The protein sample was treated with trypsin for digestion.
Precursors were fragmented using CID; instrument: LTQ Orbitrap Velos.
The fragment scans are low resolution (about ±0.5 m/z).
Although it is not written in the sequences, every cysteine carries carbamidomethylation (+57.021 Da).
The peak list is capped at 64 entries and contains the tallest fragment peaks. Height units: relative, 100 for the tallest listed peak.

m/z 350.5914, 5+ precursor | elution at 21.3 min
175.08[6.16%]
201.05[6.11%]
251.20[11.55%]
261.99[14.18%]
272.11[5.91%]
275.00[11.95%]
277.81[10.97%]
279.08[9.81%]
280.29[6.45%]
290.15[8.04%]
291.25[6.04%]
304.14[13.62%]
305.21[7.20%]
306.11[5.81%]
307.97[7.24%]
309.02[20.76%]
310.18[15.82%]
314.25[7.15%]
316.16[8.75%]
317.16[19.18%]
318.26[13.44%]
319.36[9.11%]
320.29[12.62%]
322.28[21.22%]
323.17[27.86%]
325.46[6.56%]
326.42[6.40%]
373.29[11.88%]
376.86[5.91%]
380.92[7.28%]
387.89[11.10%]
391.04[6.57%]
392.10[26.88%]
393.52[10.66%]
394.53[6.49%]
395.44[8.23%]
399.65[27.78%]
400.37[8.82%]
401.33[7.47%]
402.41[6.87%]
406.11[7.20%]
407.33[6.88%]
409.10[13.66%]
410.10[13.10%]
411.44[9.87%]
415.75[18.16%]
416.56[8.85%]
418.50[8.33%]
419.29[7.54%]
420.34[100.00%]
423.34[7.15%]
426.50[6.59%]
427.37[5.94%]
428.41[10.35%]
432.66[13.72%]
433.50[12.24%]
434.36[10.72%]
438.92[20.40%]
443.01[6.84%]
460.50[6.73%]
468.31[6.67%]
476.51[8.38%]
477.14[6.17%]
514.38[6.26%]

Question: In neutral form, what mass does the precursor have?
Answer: (m/z − 1.00728) × 5 = 1747.921 Da.

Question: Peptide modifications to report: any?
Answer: Modifications to report: none.

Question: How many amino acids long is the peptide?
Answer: 16 residues in total.

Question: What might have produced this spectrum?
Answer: ALHISGNKPESNPEKK (90%)

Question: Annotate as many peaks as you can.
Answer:
- 322.28: b3
- 411.44: b8 2+

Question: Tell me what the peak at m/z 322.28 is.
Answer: The peak at m/z 322.28 comes from b3, that is, the first 3 residues (ALH), charge 1+.

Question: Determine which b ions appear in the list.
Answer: b3 and b8.

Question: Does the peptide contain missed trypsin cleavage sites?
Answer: 1 left uncut: after K15.